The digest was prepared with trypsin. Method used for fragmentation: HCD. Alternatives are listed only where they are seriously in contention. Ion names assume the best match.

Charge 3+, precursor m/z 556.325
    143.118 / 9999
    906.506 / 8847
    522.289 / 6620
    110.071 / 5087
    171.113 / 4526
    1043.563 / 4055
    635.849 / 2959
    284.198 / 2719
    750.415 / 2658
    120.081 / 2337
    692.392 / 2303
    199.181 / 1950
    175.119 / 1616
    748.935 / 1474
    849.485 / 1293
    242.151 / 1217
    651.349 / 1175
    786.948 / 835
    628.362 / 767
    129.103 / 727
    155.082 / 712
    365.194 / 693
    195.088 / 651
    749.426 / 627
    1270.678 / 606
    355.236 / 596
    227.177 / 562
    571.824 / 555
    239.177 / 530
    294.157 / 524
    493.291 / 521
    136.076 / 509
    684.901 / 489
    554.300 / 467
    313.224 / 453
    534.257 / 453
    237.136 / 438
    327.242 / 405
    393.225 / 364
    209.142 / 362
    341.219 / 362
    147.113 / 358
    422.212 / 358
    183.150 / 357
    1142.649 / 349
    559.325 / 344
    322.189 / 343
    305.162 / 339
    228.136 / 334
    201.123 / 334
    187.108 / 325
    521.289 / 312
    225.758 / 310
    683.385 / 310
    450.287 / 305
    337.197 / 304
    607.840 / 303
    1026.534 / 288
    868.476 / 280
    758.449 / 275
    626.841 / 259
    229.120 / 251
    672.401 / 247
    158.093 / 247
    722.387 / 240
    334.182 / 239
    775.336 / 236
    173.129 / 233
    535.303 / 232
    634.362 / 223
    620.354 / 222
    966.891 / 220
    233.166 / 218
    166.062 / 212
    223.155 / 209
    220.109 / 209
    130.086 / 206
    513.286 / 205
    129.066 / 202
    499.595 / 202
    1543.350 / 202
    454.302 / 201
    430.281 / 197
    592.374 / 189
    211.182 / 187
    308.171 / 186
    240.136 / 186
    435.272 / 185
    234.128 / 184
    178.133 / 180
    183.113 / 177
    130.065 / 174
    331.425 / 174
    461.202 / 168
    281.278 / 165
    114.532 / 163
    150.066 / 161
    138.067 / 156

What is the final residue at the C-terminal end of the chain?
R (arginine).

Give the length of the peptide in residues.
The peptide has 16 residues.

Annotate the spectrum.
175.119,y1
322.189,y2
435.272,y3
651.349,y5
750.415,y6
849.485,y7
906.506,y8
1043.563,y9
522.289,y9++
571.824,y10++
635.849,y12++
692.392,y13++
748.935,y14++
171.113,b2
284.198,b3
454.302,b5
158.093,y1-NH3
305.162,y2-NH3
1026.534,y9-NH3
513.286,y9-H2O++
626.841,y12-H2O++
683.385,y13-H2O++
143.118,a2
129.066,internal GA
173.129,internal SL-CO
183.113,internal SL-H2O
195.088,internal HG
199.181,internal IL-CO
201.123,internal SL
209.142,internal VH-CO
227.177,internal IL
228.136,internal GAV
229.120,internal VE
237.136,internal VH
242.151,internal LGA
294.157,internal VHG
308.171,internal AVH
341.219,internal LGAV
355.236,internal LLGA
365.194,internal GAVH
393.225,internal VHGV
110.071,Imm-H
120.081,Imm-F

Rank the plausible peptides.
GILLGAVHGVVESLFR
Confidence: confident, 99%